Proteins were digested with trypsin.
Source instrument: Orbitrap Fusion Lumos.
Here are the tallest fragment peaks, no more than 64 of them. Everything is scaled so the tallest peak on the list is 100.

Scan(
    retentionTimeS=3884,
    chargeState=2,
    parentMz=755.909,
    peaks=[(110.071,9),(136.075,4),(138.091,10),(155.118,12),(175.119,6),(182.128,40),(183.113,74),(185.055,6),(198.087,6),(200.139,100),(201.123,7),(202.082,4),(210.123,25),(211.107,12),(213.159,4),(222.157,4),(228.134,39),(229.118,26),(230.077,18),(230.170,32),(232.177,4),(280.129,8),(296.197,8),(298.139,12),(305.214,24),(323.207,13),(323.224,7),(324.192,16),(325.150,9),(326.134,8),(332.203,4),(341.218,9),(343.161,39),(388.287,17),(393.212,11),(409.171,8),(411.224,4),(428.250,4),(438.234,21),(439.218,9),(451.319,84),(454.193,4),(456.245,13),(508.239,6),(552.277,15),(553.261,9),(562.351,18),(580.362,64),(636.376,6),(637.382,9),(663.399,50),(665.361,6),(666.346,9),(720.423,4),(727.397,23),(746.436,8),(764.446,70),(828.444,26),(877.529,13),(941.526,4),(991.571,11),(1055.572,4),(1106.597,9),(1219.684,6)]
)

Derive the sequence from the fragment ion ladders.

With m/z 755.909 and charge 2+, the precursor has a neutral mass of 1509.803 Da.

y ions, from the C-terminus, starting at water plus a proton (19.018):
y1 451.319: +432.301 = K(+304.21)
y2 580.362: +129.043 = E
y3 727.397: +147.035 = M(+15.99)
y4 828.444: +101.047 = T
y5 941.526: +113.082 = L/I
y6 1055.572: +114.046 = N
MH+ minus the last y ion: 455.24 = an unread stretch

b ladder, starting at 1.007 for a proton, read from the N-terminus:
b2 228.134: +227.127 = possibly A + R, or L/I + N, or Q + V (order not shown)
b3 341.218: +113.084 = L/I
b4 456.245: +115.027 = D

These singly charged ions give only part of the sequence: (227.127 Da)LDNLTM[+15.9949]EK[+304.2071]. Leu and Ile weigh the same, so both are written L.

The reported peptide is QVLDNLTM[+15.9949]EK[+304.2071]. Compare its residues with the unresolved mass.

The gap of 227.127 is QV, calculated 227.127.
Whole peptide: calculated 1509.803 Da, measured 1509.803.

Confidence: secure, 99%
Annotation: 451.319 = y1 | 580.362 = y2 | 727.397 = y3 | 828.444 = y4 | 941.526 = y5 | 1055.572 = y6 | 228.134 = b2 | 341.218 = b3 | 456.245 = b4 | 562.351 = y2-18 | 663.399 = y3-64 | 764.446 = y4-64 | 877.529 = y5-64 | 991.571 = y6-64 | 1106.597 = y7-64 | 1219.684 = y8-64 | 210.123 = b2-18 | 211.107 = b2-17 | 323.207 = b3-18 | 324.192 = b3-17 | 438.234 = b4-18 | 439.218 = b4-17 | 552.277 = b5-18 | 553.261 = b5-17 | 665.361 = b6-18 | 666.346 = b6-17 | 200.139 = a2 | 428.250 = a4 | 201.123 = internal LD-28 | 202.082 = internal DN-28 | 213.159 = internal VL | 229.118 = internal LD | 230.077 = internal DN | 343.161 = internal LDN | 305.214 = intact tag